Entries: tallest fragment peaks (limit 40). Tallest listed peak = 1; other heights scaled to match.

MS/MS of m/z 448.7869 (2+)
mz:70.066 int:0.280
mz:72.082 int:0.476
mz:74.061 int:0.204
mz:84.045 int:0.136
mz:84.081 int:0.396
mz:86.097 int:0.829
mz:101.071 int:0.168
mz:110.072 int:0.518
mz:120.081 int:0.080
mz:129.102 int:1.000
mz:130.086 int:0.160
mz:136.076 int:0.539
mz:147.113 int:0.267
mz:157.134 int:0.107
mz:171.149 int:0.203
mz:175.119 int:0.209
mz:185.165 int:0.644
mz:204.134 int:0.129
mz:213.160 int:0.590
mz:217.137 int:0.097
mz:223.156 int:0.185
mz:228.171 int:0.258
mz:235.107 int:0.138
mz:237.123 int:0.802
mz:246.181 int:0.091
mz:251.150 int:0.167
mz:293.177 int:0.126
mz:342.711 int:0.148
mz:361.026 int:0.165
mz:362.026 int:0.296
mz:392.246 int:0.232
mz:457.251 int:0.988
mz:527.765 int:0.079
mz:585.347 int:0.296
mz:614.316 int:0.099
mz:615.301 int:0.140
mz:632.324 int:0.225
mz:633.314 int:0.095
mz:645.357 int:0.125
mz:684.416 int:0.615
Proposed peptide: IVVKPGQR
Match confidence: 99%
Modifications: none
Formula: C40H73N13O10
Calculated mass: 895.5603 Da
Mass error: -1.2 ppm
Matched intensity: 52%
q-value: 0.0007
Neutral mass: 895.559 Da
Order taken from the database: P5-Q7
Peak identities: 457.251 (y4+), 86.097 (immonium L/I), 185.165 (a2+), 684.416 (y6+), 213.160 (b2+), 72.082 (immonium V), 84.081 (immonium K-NH3), 585.347 (y5+), 70.066 (immonium P), 228.171 (VK internal), 392.246 (y7++), 175.119 (y1+), 101.071 (immonium Q), 342.711 (y6++), 84.045 (immonium Q-NH3), 293.177 (y5++)

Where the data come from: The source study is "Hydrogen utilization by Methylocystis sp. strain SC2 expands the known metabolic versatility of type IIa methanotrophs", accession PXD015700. organism=Methylocystis hydrogenophila. Digestion was done with trypsin. Data acquired on Q Exactive.